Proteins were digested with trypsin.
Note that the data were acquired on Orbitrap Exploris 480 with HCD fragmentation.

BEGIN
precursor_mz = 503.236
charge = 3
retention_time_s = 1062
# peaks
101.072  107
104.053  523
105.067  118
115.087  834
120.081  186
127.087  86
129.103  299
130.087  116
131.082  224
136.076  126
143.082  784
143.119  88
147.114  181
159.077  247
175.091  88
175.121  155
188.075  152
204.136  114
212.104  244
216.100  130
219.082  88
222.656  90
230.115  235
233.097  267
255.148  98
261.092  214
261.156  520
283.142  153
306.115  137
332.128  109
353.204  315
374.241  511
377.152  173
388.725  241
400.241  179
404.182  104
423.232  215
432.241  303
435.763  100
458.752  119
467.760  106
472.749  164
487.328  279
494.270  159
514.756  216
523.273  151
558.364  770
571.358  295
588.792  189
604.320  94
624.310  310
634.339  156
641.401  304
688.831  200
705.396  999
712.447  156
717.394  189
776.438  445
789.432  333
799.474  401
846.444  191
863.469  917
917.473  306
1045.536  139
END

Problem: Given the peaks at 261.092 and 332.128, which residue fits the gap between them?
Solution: The spacing comes out at 71.036. That corresponds to alanine (A), residue mass 71.037.

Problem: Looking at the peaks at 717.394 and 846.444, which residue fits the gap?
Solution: Here the gap is 129.050, a match for glutamate (E) with its residue mass of 129.043.

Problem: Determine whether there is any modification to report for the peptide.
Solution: No, none to report.

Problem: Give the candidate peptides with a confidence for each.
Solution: MEAMQAELDRGEK (0.99)

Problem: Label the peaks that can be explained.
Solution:
ion	m/z
imm M	104.053
y11++	624.310
y8	917.473
y1-H2O	129.103
a2	233.097
y9-NH3++	514.756
b2	261.092
y12++	688.831
y7	846.444
y10++	588.792
y6	717.394
y1	147.114
y9++	523.273
y9	1045.536
y1-NH3	130.087
b3	332.128
imm Q	101.072
Another precursor seems to contribute: AASAM(ox)AILGGK (2+, m/z 503.28): b2 143.082, y2 204.136, b3 230.115, y3 261.156, y4 374.241, y5 487.328, y6 558.364, y7 705.396, y8 776.438, y9 863.469